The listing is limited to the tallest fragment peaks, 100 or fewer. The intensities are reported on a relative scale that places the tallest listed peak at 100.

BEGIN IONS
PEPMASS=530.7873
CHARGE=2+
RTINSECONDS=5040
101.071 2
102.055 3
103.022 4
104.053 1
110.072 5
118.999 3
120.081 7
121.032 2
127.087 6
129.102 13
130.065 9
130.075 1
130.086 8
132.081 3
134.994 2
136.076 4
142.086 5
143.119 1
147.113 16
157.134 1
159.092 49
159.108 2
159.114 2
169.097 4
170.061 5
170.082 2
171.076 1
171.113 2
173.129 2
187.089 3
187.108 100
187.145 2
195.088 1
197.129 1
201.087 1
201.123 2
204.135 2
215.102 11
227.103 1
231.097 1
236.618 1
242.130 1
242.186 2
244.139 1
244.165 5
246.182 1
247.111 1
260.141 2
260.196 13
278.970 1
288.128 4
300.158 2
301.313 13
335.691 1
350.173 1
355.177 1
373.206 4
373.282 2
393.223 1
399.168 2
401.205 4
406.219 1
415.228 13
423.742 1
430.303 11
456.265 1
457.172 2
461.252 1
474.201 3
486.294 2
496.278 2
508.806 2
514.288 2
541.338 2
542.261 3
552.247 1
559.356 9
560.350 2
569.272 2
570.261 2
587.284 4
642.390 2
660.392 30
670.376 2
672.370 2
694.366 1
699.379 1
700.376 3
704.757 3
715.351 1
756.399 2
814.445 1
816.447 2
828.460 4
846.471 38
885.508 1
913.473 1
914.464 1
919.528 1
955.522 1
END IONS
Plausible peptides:
1. DVWTEGILK - very strong
Mods: none; Chemical formula: C49H77N11O15; Mass error: -0.0 ppm; Share of listed intensity explained: 64%; Cleavages seen: 6 of 8; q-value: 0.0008; Protein match: 480-kDa ankyrinG (Ank3, W6PPR4); Neutral mass: 1059.560 Da; Order not shown by the fragments: D1-V2, T4-E5
Fragment matches:
102.055 immonium E
129.102 y1-H2O
130.086 y1-NH3
143.119 int GI-CO
147.113 y1
159.092 immonium W
171.113 int GI
187.108 a2
215.102 b2
231.097 int TE
242.186 y2-H2O
260.196 y2
300.158 int EGI
373.282 y3
401.205 int TEGI
415.228 y7-NH3++
423.742 y7++
430.303 y4
474.201 int WTEG
541.338 y5-H2O
642.390 y6-H2O
660.392 y6
828.460 y7-H2O
846.471 y7
914.464 b8

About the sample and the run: Taxon: Mus musculus. The sample: strain: C57BL/10J; extract: SDS lysate, MED FASP LysC and trypsin digest. Proteolytic enzyme: trypsin. Fragment spectra were generated by HCD and measured on Q Exactive HF.